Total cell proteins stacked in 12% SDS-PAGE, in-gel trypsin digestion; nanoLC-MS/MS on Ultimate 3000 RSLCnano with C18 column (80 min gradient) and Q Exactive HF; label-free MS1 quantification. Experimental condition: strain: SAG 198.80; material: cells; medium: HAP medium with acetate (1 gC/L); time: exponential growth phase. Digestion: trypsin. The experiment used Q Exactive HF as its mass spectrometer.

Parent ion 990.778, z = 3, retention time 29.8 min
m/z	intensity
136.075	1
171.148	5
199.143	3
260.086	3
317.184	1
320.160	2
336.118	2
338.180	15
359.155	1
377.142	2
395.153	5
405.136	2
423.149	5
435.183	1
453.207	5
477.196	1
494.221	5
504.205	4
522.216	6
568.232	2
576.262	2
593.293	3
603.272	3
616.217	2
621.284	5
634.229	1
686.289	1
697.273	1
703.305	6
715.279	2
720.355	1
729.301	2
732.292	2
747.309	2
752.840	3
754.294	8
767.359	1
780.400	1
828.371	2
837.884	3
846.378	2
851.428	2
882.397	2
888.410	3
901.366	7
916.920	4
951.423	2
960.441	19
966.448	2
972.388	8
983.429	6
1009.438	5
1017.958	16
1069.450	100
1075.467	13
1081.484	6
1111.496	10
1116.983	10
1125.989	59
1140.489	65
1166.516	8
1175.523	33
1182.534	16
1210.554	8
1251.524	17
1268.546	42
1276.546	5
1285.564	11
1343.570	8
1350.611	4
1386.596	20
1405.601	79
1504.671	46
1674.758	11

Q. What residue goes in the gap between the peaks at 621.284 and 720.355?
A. gap=99.071; residue=valine (V); residue mass=99.068

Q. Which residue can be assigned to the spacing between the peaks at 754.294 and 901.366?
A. The gap amounts to 147.072; the matching residue is phenylalanine (F) at residue mass 147.068.

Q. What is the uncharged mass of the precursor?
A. Using (m/z − 1.00728) × 3, the mass is 2969.312 Da.

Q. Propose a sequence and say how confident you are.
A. VVSDGYVTDDSGTGIVHQAPAFGEDDYR
Confidence: 99%

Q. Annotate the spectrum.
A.
* 136.075 = Imm-Y
* 171.148 = a2
* 199.143 = b2
* 260.086 = SDG internal
* 320.160 = GYV internal
* 336.118 = DGY internal
* 338.180 = y2
* 359.155 = VSDG internal
* 423.149 = SDGY internal
* 435.183 = DGYV internal
* 453.207 = y3
* 568.232 = y4
* 603.272 = b6-H2O
* 621.284 = b6
* 697.273 = y5
* 703.305 = y12++
* 720.355 = b7
* 752.840 = y13++
* 754.294 = y6
* 837.884 = y15++
* 888.410 = y16++
* 901.366 = y7
* 916.920 = y17++
* 960.441 = y18++
* 1009.438 = y19-NH3++
* 1017.958 = y19++
* 1069.450 = y9
* 1075.467 = y20++
* 1116.983 = y21-H2O++
* 1125.989 = y21++
* 1140.489 = y10
* 1166.516 = y22-H2O++
* 1175.523 = y22++
* 1251.524 = y11-NH3
* 1268.546 = y11
* 1285.564 = y24++
* 1386.596 = y26++
* 1405.601 = y12
* 1504.671 = y13

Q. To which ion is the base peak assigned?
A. That's y9 at m/z 1069.450, in other words the last 9 residues (PAFGEDDYR), charge 1+.

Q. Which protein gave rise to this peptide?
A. isoleucine--tRNA ligase (PPAR00522_LOCUS6755, A0A7S0YDE2, Polytomella parva), residues 418 to 445; number of other genes with the same peptide: 1.

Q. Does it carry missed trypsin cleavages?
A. No missed sites.

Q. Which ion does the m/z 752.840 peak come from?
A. The peak at m/z 752.840 belongs to y13++, i.e. the last 13 residues (VHQAPAFGEDDYR), charge 2+.